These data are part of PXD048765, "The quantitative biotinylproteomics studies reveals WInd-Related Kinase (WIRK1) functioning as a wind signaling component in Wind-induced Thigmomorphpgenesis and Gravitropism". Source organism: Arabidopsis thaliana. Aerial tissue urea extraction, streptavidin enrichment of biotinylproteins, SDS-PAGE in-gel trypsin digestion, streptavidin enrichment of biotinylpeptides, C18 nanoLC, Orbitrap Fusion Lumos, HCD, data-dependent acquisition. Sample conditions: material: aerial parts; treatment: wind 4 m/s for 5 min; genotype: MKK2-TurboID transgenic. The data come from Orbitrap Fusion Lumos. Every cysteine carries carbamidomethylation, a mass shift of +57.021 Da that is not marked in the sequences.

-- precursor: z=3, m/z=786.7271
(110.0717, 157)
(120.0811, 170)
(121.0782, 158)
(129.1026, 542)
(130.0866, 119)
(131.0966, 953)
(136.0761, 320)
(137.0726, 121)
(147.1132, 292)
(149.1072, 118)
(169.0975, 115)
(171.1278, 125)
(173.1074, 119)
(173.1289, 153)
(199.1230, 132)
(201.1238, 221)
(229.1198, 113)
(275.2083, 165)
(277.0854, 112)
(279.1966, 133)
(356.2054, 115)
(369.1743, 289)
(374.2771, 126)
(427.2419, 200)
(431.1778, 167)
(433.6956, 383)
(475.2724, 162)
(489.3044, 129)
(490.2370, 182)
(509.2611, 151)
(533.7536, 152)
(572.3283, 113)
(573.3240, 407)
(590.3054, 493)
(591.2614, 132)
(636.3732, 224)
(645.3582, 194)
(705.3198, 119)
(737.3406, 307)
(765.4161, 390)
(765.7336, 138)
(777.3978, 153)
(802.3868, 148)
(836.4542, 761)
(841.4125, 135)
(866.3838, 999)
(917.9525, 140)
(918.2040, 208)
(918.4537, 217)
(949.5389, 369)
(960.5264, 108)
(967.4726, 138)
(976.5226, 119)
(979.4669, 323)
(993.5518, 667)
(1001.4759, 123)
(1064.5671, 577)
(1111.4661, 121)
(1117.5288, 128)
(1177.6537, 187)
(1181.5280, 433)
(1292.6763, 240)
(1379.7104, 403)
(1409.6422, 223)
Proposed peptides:
  RAQAYM[Oxidation]ELSDLDLAEFDVKK [99%]
Elemental formula: C103H164N26O35S
Monoisotopic mass: 2357.1573 Da
Error: +0.9 ppm
Matched intensity: 66%
Backbone bonds with an ion: 17 of 19
Protein's organism: Arabidopsis thaliana
Measured neutral mass: 2357.159 Da
Annotation: [(120.0811, "Imm-F"), (129.1026, "y1-H2O"), (130.0866, "y1-NH3"), (136.0761, "Imm-Y"), (147.1132, "y1"), (173.1289, "int LS-CO"), (201.1238, "int LS"), (229.1198, "int DL"), (275.2083, "y2"), (277.0854, "int M[Oxidation]E"), (356.2054, "b3"), (369.1743, "b6++"), (374.2771, "y3"), (427.2419, "b4"), (431.1778, "int SDLD"), (433.6956, "b7++"), (475.2724, "y8++"), (489.3044, "y4"), (490.2370, "b8++"), (533.7536, "b9++"), (590.3054, "b5"), (636.3732, "y5"), (705.3198, "b12++"), (737.3406, "b6"), (765.4161, "y6"), (802.3868, "b7-CH4SO"), (836.4542, "y7"), (866.3838, "b7"), (949.5389, "y8"), (979.4669, "b8"), (1064.5671, "y9"), (1117.5288, "b10-CH4SO"), (1177.6537, "y10"), (1181.5280, "b10"), (1292.6763, "y11"), (1379.7104, "y12"), (1409.6422, "b12")]